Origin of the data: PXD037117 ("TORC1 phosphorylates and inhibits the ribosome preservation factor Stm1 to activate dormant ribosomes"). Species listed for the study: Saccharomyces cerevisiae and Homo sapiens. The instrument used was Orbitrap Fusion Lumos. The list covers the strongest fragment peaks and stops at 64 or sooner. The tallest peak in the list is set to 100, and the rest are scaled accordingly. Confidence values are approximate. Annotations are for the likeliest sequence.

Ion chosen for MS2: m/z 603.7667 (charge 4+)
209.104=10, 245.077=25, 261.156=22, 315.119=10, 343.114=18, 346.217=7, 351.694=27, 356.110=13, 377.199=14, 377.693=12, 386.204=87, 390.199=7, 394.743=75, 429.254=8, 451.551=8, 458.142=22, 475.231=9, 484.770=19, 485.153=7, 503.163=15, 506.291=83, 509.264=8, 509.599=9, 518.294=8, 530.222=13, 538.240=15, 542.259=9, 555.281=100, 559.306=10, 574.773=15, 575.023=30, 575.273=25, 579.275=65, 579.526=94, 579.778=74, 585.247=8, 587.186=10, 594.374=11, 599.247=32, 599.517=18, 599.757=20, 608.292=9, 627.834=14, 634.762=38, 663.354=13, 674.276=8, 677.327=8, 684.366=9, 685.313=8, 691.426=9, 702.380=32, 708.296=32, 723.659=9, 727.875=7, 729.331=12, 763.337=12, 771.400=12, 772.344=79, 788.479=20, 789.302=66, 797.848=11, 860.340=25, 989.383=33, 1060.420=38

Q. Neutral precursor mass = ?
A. 2411.038 Da, which is the difference m/z − 1.00728 multiplied by 4.

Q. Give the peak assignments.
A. 261.156 y2, 390.199 y3, 518.294 y4, 702.380 y6, 351.694 y6^2, 608.292 y10^2, 451.551 y11^3, 475.231 y12^3, 530.222 b4, 674.276 b6, 789.302 b7, 860.340 b8, 989.383 b9, 1060.420 b10, 599.247 b11^2, 634.762 b12^2, 708.296 b13^2, 772.344 b14^2, 684.366 y6-18, 771.400 y7-98, 386.204 y7-98^2, 559.306 y10-98^2, 627.834 y11-98^2, 663.354 y12-98^2, 727.875 y13-98^2, 763.337 b14-18^2, 579.275 parent-98^4, 599.517 parent-17^4, 209.104 int(AH), 245.077 int(ED), 579.526 parent-98^4+i, 579.778 parent-98^4+2i, 599.757 b11^2+i

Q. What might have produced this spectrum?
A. EREDSGDAEAHAFKS[Phospho]PSKENK - very strong, 98%

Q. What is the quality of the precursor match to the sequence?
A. By calculation the m/z is 603.7670, which means an error of -0.6 ppm.

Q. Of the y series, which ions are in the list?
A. y2, y3, y4, y6, y10, y11 and y12.

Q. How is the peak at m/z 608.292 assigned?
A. m/z 608.292 is identified as y10^2, representing the last 10 residues (AFKSPSKENK), charge 2+.